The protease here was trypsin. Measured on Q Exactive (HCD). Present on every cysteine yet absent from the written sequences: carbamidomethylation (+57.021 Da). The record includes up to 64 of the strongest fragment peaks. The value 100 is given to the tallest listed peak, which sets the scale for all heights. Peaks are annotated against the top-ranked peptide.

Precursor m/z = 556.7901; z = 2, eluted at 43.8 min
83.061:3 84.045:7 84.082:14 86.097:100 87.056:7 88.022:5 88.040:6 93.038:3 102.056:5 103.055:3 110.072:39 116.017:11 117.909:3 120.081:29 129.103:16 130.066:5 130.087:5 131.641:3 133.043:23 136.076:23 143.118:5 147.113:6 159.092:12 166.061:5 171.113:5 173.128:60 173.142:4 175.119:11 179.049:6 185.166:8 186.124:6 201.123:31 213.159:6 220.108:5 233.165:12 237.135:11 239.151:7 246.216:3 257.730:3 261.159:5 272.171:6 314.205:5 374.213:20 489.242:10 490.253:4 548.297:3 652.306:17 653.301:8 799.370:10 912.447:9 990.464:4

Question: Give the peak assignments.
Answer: 86.097 (Imm-L/I); 173.128 (a2+); 201.123 (b2+); 120.081 (Imm-F); 136.076 (Imm-Y); 374.213 (y3+); 652.306 (y5+); 233.165 (LF-CO internal); 175.119 (y1+); 489.242 (y4+); 799.370 (y6+); 912.447 (y7+); 84.045 (Imm-Q-NH3); 88.040 (Imm-D); 314.205 (b3+); 261.159 (LF internal)

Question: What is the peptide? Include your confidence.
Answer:
* SILFYDAQR [99%]

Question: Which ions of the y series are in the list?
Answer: y1, y3, y4, y5, y6 and y7.

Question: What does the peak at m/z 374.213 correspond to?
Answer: The peak at m/z 374.213 comes from y3+, that is, the last 3 residues (AQR), charge 1+.

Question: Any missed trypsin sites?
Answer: Missed sites: 0.